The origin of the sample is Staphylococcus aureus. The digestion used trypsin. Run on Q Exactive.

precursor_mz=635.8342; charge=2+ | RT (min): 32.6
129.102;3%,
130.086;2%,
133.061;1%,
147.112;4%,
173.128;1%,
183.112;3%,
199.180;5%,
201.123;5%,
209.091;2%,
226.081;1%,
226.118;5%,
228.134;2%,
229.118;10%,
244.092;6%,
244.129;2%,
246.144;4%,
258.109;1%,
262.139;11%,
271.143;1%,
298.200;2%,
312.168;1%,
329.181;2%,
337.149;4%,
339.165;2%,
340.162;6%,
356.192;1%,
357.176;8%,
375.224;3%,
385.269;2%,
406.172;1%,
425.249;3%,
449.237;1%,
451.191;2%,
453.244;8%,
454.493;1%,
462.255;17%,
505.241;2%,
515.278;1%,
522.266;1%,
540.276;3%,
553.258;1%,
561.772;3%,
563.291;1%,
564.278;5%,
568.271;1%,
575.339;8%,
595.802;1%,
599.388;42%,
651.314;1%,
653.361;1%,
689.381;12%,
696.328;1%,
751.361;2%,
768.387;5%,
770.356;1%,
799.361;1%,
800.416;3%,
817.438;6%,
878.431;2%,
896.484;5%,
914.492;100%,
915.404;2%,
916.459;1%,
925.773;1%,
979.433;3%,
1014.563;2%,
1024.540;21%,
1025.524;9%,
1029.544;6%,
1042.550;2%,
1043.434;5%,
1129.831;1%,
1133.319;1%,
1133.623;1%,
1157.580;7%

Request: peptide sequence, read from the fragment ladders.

For precursor m/z 635.8342 and charge 2+: neutral mass 1269.654 Da.

Beginning at water plus a proton (19.018), read the y ions from the C-terminus:
y1 147.112: +128.094 = K
y2 262.139: +115.027 = D
y3 375.224: +113.085 = L/I
y4 462.255: +87.031 = S
y5 575.339: +113.084 = L/I
y6 689.381: +114.042 = N
y7 817.438: +128.057 = Q
y8 914.492: +97.054 = P
y9 1042.550: +128.058 = Q
y10 1157.580: +115.030 = D
The gap from the last y ion to the whole peptide (MH+) is 113.08, which corresponds to L/I

b series from the N-terminal end, starting value H+ (1.007):
b2 229.118: +228.111 = possibly D + L/I, or E + V, or M + P
b3 357.176: +128.058 = Q
b? 696.328: +339.152 = an unread stretch

Spectrum assigned to LDQPQNISIDK (calc. 1269.656 Da). Caveat: nothing in these steps tells L from I.

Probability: 0.99
Interpreted peaks:
y1-H2O: 129.10
y1-NH3: 130.09
y1: 147.11
a2: 201.12
internal-QP: 226.12
internal-NI: 228.13
b2: 229.12
internal-DQ: 244.09
y2-H2O: 244.13
y2: 262.14
a3: 329.18
b3-H2O: 339.17
internal-PQN: 340.16
internal-QNI: 356.19
b3: 357.18
y3: 375.22
y8-NH3(2+): 449.24
internal-PQNI: 453.24
y4: 462.26
internal-PQNIS: 540.28
b5-H2O: 564.28
y5: 575.34
internal-PQNISI: 653.36
y6: 689.38
b6: 696.33
y7-NH3: 800.42
y7: 817.44
b8-H2O: 878.43
y8-H2O: 896.48
y8: 914.49
y9-H2O: 1024.54
y9-NH3: 1025.52
y9: 1042.55
y10: 1157.58